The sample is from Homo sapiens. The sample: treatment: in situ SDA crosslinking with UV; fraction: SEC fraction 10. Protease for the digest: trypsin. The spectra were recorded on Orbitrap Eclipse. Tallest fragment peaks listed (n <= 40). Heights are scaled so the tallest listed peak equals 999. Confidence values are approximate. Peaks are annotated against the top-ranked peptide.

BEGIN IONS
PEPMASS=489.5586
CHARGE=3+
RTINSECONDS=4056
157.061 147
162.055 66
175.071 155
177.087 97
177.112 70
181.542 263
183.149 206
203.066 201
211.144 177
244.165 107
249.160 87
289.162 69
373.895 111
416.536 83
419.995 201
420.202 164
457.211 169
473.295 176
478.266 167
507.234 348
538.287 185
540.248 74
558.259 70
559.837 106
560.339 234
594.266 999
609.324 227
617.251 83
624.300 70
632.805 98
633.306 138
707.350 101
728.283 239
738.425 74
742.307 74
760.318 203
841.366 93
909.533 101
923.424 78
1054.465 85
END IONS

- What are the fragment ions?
  175.071 a2 | 183.149 internal PL-CO | 203.066 b2 | 211.144 internal PL | 289.162 y2 | 420.202 y3 | 457.211 internal DPLM | 507.234 y4 | 558.259 internal PLMDT | 594.266 y5 | 632.805 y11²⁺ | 633.306 y11²⁺ M+1 | 707.350 y6 | 742.307 b7-H2O | 760.318 b7 | 923.424 y8 | 1054.465 y9

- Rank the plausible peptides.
  * SDPLMDTLSSMNR	firm

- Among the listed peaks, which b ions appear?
  b2 and b7.